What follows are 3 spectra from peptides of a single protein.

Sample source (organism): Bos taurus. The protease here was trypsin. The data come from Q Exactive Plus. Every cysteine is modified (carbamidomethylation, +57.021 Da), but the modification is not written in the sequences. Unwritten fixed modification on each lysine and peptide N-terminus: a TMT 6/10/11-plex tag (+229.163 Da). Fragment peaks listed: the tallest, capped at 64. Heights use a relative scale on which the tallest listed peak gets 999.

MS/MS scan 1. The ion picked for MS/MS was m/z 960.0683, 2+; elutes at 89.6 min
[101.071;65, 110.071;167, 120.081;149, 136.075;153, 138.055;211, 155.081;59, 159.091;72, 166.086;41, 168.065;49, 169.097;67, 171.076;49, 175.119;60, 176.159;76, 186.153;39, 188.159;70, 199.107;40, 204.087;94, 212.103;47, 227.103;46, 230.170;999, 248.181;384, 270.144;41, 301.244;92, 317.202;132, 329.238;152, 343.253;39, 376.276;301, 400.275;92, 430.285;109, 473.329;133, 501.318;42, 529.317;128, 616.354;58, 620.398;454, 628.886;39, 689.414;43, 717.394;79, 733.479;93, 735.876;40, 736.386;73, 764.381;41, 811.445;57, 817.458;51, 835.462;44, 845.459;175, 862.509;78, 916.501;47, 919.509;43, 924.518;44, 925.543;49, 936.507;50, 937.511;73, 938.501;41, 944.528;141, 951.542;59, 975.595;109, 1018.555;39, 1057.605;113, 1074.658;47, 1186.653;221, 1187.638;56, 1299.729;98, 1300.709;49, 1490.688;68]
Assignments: tag ion = 230.17; y3 = 620.40; y1 = 376.28; b9 = 1186.65; b6 = 845.46; b1 = 329.24; imm(F) = 120.08; b7 = 944.53; b3 = 529.32; b8 = 1057.61; y6 = 975.60; b10 = 1299.73; y4 = 733.48; a1 = 301.24; b2 = 400.28; b5 = 717.39; y5 = 862.51; imm(Q) = 101.07; precursor-17^2 = 951.54; b4 = 616.35; a6 = 817.46; y7 = 1074.66; a3 = 501.32
Peptide matches:
* VAESTQVLELPFK	0.99

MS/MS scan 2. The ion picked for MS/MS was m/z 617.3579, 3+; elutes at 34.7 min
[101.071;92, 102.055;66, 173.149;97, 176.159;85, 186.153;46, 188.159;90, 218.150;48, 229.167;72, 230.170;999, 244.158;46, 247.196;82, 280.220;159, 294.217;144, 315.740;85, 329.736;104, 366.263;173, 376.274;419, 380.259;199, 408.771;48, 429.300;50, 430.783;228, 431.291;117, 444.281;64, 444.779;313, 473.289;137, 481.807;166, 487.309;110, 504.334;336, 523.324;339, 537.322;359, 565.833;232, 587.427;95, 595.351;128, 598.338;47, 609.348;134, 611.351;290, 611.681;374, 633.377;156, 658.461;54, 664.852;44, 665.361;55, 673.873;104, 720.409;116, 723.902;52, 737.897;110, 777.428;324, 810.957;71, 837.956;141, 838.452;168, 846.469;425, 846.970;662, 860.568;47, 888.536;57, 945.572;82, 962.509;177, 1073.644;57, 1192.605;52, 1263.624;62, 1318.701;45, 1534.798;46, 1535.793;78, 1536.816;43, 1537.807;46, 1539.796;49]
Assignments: tag ion = 230.17; y1 = 376.27; precursor-17^3 = 611.68; b6^2 = 537.32; y2 = 504.33; y5 = 777.43; b4^2 = 444.78; precursor-18^3 = 611.35; b7^2 = 565.83; b3^2 = 380.26; y7 = 962.51; y3 = 633.38; b1^2 = 294.22; b5^2 = 473.29; b8^2 = 609.35; y4 = 720.41; b10^2 = 737.90; y2-17 = 487.31; b9^2 = 673.87; b2^2 = 329.74; b1 = 587.43; imm(Q) = 101.07; b5 = 945.57; imm(E) = 102.06; y10 = 1263.62; b6 = 1073.64; b9-17^2 = 665.36; b2 = 658.46; y9 = 1192.61; y2-17^2 = 244.16
Peptide matches:
* KATEGQGSEQK	0.99

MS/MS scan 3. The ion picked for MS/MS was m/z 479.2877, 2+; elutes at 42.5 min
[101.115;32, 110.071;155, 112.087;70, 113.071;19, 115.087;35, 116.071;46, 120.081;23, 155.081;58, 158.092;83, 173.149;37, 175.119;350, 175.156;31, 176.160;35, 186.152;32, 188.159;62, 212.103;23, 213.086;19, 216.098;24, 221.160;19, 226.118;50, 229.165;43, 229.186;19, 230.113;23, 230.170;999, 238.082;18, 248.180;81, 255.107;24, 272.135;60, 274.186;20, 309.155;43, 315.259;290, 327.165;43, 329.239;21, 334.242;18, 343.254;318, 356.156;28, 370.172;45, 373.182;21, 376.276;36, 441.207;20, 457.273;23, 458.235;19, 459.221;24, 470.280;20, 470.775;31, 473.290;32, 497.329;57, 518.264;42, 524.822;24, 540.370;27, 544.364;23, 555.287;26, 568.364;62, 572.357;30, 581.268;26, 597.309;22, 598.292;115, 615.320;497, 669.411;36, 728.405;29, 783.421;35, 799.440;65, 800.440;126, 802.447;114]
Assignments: tag ion = 230.17; y6 = 615.32; y1 = 175.12; b1 = 343.25; a1 = 315.26; y6-17 = 598.29; y1-17 = 158.09; imm(R-17) = 112.09; b4 = 568.36; y2-17 = 272.14; internal PG = 155.08; b3 = 497.33; internal PGA = 226.12; internal PGAT = 327.17; y5 = 518.26; b5 = 669.41; precursor-17^2 = 470.78; a4 = 540.37; internal TN = 216.10; internal GAT = 230.11; internal GAT-18 = 212.10; y6-18 = 597.31; y3-17 = 373.18; precursor-18^2 = 470.28; internal PGATN = 441.21
Peptide matches:
* IPGATNR	0.99

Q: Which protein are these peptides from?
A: Antithrombin-III (SERPINC1, P41361).

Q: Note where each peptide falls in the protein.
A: KATEGQGSEQK (62-72), IPGATNR (73-79), VAESTQVLELPFK (296-308).

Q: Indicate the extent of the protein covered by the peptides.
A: Together they cover 31 out of 465 residues (7%).